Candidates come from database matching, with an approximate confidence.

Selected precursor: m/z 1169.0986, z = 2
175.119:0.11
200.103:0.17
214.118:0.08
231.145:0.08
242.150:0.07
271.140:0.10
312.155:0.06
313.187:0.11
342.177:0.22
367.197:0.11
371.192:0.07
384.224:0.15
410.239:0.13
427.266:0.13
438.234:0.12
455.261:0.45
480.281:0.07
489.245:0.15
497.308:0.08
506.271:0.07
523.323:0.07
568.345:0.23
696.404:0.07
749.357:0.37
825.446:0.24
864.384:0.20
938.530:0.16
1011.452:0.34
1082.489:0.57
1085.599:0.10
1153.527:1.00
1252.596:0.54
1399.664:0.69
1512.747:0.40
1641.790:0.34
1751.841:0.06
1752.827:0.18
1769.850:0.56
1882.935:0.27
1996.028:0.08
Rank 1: AAAQLIQELFVAAFDNEW[Dioxidation]LR
Confidence in the match: 0.90
Elemental formula: C107H161N27O32 | Theoretical neutral mass: 2336.1801 Da | Cleavages seen: 15 of 19 | Source protein: Carbamoyl dehydratase HypE (hypE, P31905) | Species: Cupriavidus necator | Observed mass: 2336.183 Da | Order not fixed by the main ion series: N16-E17, W18-L19
Peak identities:
175.119 y1+
506.271 y3+
749.357 y5+
864.384 y6+
1011.452 y7+
1082.489 y8+
1153.527 y9+
1252.596 y10+
1399.664 y11+
1512.747 y12+
1641.790 y13+
1769.850 y14+
1882.935 y15+
1996.028 y16+
214.118 b3+
342.177 b4+
455.261 b5+
568.345 b6+
696.404 b7+
825.446 b8+
938.530 b9+
1085.599 b10+
489.245 y3-NH3+
1751.841 y14-H2O+
1752.827 y14-NH3+
438.234 b5-NH3+
427.266 a5+
200.103 internal AQ
242.150 internal QL
271.140 internal AAQ
313.187 internal AQL
371.192 internal IQE
384.224 internal AAQL

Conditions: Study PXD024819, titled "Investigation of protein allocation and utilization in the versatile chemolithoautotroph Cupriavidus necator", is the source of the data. Species of origin: Cupriavidus necator H16. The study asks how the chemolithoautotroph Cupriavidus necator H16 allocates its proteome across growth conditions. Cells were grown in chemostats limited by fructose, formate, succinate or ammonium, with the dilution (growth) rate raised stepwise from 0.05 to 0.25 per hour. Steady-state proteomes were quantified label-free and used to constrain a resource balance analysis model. Conditions of this sample: strain: H16 (DSM 428); genome: GCA_000009285.2; material: whole cells; setting: chemostat steady state; medium: minimal medium, ammonium limitation (fructose carbon source); dilution rate: 0.20 per hour. Cleaved with trypsin. Recorded with HCD fragmentation (instrument: Q Exactive HF).